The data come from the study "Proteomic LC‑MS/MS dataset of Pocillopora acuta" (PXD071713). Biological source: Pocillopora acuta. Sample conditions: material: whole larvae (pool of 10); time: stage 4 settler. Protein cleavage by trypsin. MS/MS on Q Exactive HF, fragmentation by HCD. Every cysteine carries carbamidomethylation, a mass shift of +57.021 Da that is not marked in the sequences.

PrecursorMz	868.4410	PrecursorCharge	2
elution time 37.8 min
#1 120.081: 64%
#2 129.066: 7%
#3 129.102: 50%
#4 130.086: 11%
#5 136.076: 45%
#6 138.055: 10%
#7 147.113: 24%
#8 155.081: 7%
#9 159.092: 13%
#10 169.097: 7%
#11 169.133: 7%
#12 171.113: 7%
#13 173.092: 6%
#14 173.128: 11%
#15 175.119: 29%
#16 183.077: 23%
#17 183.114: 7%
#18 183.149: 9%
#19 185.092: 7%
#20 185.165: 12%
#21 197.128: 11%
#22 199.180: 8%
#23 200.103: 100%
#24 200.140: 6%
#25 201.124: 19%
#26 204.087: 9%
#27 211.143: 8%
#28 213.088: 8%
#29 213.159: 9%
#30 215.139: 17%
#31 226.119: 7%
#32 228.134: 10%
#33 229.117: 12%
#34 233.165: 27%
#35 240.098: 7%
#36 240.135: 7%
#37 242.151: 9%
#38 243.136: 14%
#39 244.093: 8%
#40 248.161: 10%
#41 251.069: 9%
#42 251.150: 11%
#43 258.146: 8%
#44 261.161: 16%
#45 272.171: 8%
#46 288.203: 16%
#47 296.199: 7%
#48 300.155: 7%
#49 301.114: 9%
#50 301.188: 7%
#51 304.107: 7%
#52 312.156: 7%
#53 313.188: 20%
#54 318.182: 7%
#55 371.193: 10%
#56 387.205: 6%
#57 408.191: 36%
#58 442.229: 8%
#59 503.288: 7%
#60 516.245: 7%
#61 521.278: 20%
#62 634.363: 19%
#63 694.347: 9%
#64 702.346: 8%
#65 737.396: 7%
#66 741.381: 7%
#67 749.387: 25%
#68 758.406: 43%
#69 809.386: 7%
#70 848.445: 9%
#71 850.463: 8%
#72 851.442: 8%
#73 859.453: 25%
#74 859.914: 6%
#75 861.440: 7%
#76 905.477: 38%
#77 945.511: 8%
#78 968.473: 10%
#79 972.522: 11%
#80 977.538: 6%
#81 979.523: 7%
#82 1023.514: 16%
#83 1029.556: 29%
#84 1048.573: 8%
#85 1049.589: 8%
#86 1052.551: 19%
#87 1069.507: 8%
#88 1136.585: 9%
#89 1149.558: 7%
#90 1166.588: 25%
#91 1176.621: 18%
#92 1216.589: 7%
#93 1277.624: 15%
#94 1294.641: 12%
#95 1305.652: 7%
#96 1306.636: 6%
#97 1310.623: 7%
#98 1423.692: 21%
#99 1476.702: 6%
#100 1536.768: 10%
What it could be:
* AQIEQNFGVDLLCTK: 99%
Mods: only the fixed ones; Chemical formula: C75H122N20O25S; Theoretical neutral mass: 1734.8611 Da; Precursor mass error: +3.7 ppm; Share of listed intensity explained: 42%; Bond coverage: 13 of 14; Measured neutral mass: 1734.867 Da
Fragment ions: 147.113 = y1, 248.161 = y2, 408.191 = y3, 521.278 = y4, 634.363 = y5, 749.387 = y6, 848.445 = y7, 905.477 = y8, 1052.551 = y9, 1166.588 = y10, 1294.641 = y11, 1423.692 = y12, 1536.768 = y13, 200.103 = b2, 313.188 = b3, 442.229 = b4, 129.102 = y1-H2O, 130.086 = y1-NH3, 1149.558 = y10-NH3, 1277.624 = y11-NH3, 183.077 = b2-NH3, 859.914 = prec-NH3²⁺, 371.193 = int(QIE), 387.205 = int(LLC), 120.081 = immonium F